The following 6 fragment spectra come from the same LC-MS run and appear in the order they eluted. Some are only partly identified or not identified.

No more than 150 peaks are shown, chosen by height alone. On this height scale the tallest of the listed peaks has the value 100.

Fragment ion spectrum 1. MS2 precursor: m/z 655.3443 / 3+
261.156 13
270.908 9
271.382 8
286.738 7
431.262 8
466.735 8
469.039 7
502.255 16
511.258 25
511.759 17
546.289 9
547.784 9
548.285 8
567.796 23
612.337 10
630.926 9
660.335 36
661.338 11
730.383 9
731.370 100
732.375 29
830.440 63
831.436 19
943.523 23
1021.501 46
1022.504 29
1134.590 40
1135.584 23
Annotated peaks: y2 = 261.156; y4 = 431.262; b8-18^2+ = 466.735; b9-18^2+ = 502.255; b9^2+ = 511.258; b9^2+ 13C = 511.759; y5 = 546.289; b10^2+ = 567.796; y6 = 660.335; y6 13C = 661.338; y7 = 731.370; y7 13C = 732.375; y8 = 830.440; y8 13C = 831.436; y9 = 943.523; b9 = 1021.501; b9 13C = 1022.504; b10 = 1134.590; b10 13C = 1135.584
Putative peptide: VFM(+15.99)KPETTALVANN(+0.98)AVNK - 75% or VFM(+15.99)KPETTALVAN(+0.98)NAVNK - 5% or other - 20%
Same sequence; the site is what is uncertain.

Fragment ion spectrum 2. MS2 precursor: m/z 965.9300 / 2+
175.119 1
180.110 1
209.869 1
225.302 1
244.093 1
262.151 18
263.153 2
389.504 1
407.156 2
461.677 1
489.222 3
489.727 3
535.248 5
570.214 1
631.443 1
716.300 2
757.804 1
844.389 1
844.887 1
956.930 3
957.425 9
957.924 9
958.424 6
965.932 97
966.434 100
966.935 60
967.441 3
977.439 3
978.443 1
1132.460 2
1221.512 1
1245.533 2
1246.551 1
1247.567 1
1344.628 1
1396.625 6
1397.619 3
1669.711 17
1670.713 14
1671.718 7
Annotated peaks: y1 = 175.119; b2 = 244.093; y2 = 262.151; y2 13C = 263.153; b3 = 407.156; y9^2+ = 489.222; y9^2+ 13C = 489.727; y5 = 535.248; b4 = 570.214; y15^2+ = 844.389; y15^2+ 13C = 844.887; precursor-18^2+ = 956.930; precursor-17^2+ = 957.425; precursor-17^2+ 13C = 957.924; precursor-17^2+ 13C2 = 958.424; precursor^2+ = 965.932; precursor^2+ 13C = 966.434; precursor^2+ 13C2 = 966.935; precursor^2+ 13C3 = 967.441; y9 = 977.439; y9 13C = 978.443; y11-17 = 1132.460; b12 = 1396.625; b12 13C = 1397.619; b15 = 1669.711; b15 13C = 1670.713; b15 13C2 = 1671.718
Putative peptide: NEYYVLGDNRGN(+0.98)SADSR - 90%
Theoretical neutral mass: 1929.8453 Da

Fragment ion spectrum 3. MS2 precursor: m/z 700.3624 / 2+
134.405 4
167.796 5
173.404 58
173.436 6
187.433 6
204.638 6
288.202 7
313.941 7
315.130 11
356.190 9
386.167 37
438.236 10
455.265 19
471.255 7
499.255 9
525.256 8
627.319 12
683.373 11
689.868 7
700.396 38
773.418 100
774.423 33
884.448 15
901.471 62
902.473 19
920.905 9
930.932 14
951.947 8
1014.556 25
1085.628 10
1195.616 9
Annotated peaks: y2 = 288.202; b3 = 315.130; b4 = 386.167; a5 = 471.255; b5 = 499.255; b6 = 627.319; y7 = 773.418; y7 13C = 774.423; y8-17 = 884.448; y8 = 901.471; y8 13C = 902.473; y9 = 1014.556
Putative peptide: AENAIQPSSVDLR - 90%
Theoretical neutral mass: 1398.7103 Da
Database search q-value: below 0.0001

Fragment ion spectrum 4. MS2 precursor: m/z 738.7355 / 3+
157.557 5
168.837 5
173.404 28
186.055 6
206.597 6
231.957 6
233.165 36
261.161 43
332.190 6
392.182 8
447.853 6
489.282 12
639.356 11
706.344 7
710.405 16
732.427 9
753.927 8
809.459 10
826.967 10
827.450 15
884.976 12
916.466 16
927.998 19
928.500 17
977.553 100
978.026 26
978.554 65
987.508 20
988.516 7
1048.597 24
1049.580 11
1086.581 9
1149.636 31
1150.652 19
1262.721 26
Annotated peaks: a2 = 233.165; b2 = 261.161; y10^2+ = 489.282; y6 = 639.356; y7 = 710.405; y8 = 809.459; y17^2+ = 826.967; y19^2+ = 927.998; y19^2+ 13C = 928.500; y10 = 977.553; y10 13C = 978.554; y11 = 1048.597; y12 = 1149.636; y13 = 1262.721
Putative peptide: IFVSDFGSVLTAPAVAVGQAHK - 90%
Theoretical neutral mass: 2213.1845 Da
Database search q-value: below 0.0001

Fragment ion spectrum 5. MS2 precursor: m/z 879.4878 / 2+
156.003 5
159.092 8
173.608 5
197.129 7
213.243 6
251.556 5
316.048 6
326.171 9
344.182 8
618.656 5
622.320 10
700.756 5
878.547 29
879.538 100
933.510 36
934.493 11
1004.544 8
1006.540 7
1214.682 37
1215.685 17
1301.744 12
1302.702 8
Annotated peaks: b2-18 = 197.129; b3-18 = 326.171; b3 = 344.182; y6 = 622.320; y9 = 933.510; y10 = 1004.544; y12 = 1214.682; y12 13C = 1215.685
Putative peptide: ITELSPLAPLTPYGASK - 90%
Theoretical neutral mass: 1756.9611 Da
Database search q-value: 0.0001

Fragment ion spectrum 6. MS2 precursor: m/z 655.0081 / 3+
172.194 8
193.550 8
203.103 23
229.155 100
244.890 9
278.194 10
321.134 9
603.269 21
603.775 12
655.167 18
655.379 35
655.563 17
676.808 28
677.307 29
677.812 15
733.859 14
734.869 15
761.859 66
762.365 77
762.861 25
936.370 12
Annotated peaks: y2 = 229.155; b11^2+ = 603.269; b11^2+ 13C = 603.775; b12^2+ = 676.808; b12^2+ 13C = 677.307; b12^2+ 13C2 = 677.812; b14^2+ = 761.859; b14^2+ 13C = 762.365; b14^2+ 13C2 = 762.861
Putative peptide: LHDTDHSGGWVFIGLVPL - 60% or other - 40%

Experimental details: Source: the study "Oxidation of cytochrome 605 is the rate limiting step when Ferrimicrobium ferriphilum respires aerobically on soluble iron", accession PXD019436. In terms of species, the sample is from Ferrimicrobium acidiphilum DSM 19497. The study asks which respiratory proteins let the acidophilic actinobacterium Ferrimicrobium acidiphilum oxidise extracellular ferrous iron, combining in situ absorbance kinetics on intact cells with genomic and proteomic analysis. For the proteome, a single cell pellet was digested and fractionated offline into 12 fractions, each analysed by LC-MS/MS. Sample details: strain: DSM 19497; material: cells. Proteolysis was carried out with trypsin. Fragmentation was carried out by HCD, with Orbitrap Fusion as the instrument.